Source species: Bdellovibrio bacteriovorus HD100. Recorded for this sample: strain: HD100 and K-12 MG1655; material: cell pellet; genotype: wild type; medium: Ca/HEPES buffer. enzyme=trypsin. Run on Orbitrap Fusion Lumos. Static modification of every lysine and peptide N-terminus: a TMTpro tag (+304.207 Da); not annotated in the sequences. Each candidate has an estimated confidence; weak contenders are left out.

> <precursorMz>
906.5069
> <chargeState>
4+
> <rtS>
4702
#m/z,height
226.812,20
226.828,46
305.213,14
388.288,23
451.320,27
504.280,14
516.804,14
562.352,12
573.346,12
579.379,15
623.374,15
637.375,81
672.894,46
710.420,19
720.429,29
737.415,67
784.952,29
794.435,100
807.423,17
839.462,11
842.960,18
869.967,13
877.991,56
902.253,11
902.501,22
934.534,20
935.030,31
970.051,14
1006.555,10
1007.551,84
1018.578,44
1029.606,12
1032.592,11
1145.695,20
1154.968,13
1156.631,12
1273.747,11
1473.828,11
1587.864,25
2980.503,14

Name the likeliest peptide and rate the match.
1) RLEEISIQAENPAIWEKPAEMQK (99%)

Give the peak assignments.
b11++ 794.435, y6 1007.551, b8++ 637.375, b10++ 737.415, y9++ 877.991, b9++ 672.894, y12++ 1018.578, b14++ 935.030, y8++ 784.952, y7++ 720.429, y1 451.320, b11 1587.864, p-NH3++++ isotope 902.501, y10++ 934.534, b7 1145.695, y3 710.420, b12++ 842.960, y2 579.379, whole tag 305.213, b6++ 516.804, y11++ 970.051, y6++ 504.280, b13-NH3++ 869.967, PAIWEK internal 1029.606, y2-NH3 562.352, b7++ 573.346, b6 1032.592, p-NH3++++ 902.253, b10 1473.828, y4 839.462, b8 1273.747